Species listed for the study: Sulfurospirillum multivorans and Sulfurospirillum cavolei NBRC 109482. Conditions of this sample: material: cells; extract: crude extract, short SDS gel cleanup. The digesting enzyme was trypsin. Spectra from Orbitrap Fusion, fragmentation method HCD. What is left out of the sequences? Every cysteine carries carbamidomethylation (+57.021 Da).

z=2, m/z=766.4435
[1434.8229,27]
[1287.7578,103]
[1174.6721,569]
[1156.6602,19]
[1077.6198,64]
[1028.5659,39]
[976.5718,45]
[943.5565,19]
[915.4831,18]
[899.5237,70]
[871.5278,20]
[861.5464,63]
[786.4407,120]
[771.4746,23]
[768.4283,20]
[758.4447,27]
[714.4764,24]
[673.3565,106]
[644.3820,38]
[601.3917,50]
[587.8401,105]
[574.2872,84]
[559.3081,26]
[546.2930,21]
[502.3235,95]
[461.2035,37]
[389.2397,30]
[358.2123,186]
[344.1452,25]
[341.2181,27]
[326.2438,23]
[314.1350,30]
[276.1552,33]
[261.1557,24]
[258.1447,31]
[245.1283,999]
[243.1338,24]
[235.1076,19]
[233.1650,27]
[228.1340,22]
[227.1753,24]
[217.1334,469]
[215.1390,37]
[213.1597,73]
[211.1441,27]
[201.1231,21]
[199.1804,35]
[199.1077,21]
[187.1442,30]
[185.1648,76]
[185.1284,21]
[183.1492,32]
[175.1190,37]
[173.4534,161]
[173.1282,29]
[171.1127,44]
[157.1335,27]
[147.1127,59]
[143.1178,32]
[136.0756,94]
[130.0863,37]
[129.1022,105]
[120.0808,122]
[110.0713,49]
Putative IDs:
- PFLPTDFLVLLEK, almost certain
Calculated mass: 1530.8698 Da
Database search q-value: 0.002
Protein match: Highly acidic protein (SMUL_0566, A0AA86AJJ5)
Observed mass: 1530.872 Da
Peak annotations:
[1434.8229,27] y12
[1287.7578,103] y11
[1174.6721,569] y10
[1156.6602,19] y10-18
[1077.6198,64] y9
[1028.5659,39] ?
[976.5718,45] y8
[943.5565,19] ?
[915.4831,18] ?
[899.5237,70] ?
[871.5278,20] ?
[861.5464,63] y7
[786.4407,120] ?
[771.4746,23] ?
[768.4283,20] ?
[758.4447,27] ?
[714.4764,24] y6
[673.3565,106] internal-PTDFLV
[644.3820,38] y11^2
[601.3917,50] y5
[587.8401,105] y10^2
[574.2872,84] internal-PTDFL
[559.3081,26] ?
[546.2930,21] ?
[502.3235,95] y4
[461.2035,37] internal-PTDF
[389.2397,30] y3
[358.2123,186] b3
[344.1452,25] ?
[341.2181,27] ?
[326.2438,23] internal-LVL
[314.1350,30] internal-PTD
[276.1552,33] y2
[261.1557,24] ?
[258.1447,31] y2-18
[245.1283,999] b2
[243.1338,24] internal-LE
[235.1076,19] ?
[233.1650,27] ?
[228.1340,22] ?
[227.1753,24] internal-LL
[217.1334,469] a2
[215.1390,37] internal-LE-28
[213.1597,73] internal-LV
[211.1441,27] internal-LP
[201.1231,21] ?
[199.1804,35] internal-LL-28
[199.1077,21] internal-PT
[187.1442,30] ?
[185.1648,76] internal-LV-28
[185.1284,21] ?
[183.1492,32] internal-LP-28
[175.1190,37] ?
[173.4534,161] ?
[173.1282,29] ?
[171.1127,44] internal-PT-28
[157.1335,27] ?
[147.1127,59] y1
[143.1178,32] ?
[136.0756,94] ?
[130.0863,37] y1-17
[129.1022,105] y1-18
[120.0808,122] immonium F
[110.0713,49] ?